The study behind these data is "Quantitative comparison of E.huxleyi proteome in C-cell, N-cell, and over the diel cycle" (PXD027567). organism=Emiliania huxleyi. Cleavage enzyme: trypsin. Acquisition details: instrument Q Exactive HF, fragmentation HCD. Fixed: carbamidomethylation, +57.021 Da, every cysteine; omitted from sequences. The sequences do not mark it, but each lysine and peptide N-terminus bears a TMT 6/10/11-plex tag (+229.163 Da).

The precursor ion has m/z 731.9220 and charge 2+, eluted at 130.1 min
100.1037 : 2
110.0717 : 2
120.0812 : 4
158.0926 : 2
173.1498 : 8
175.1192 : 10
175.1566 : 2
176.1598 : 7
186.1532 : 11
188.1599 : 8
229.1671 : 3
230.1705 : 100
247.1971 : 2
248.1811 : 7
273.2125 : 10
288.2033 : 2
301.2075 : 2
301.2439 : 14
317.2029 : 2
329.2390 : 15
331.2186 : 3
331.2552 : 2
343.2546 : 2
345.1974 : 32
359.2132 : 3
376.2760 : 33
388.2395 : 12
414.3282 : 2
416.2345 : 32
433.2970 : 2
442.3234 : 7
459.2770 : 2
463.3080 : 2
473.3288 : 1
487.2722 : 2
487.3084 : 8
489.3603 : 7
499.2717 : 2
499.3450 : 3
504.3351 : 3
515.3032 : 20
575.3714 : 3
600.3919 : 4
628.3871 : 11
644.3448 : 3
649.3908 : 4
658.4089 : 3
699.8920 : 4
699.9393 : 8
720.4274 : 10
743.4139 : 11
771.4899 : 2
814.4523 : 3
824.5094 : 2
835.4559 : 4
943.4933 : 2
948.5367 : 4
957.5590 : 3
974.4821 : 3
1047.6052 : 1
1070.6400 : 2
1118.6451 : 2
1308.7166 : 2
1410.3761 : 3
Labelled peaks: 376.2760 (y1 +K), 489.3603 (y2 +L), 649.3908 (y3 +C), 720.4274 (y4 +A), 835.4559 (y5 +D), 948.5367 (y6 +L), 1047.6052 (y7 +V), 1118.6451 (y8 +A), 345.1974 (b1 +D), 416.2345 (b2 +A), 515.3032 (b3 +V), 628.3871 (b4 +L), 743.4139 (b5 +D), 814.4523 (b6 +A), 974.4821 (b7 +C), 317.2029 (a1), 388.2395 (a2), 487.3084 (a3), 600.3919 (a4), 230.1705 (tag ion)
Candidates: {"DAVLDACLK": "almost certain"}
Mods: only the fixed ones | Elemental formula: C58[13C]8H113N13[15N]2O19S | Precursor mass error: +1.9 ppm | Intensity explained: 63% | Backbone bonds with an ion: 8 of 8 | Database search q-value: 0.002 | Residues the ladder does not order: none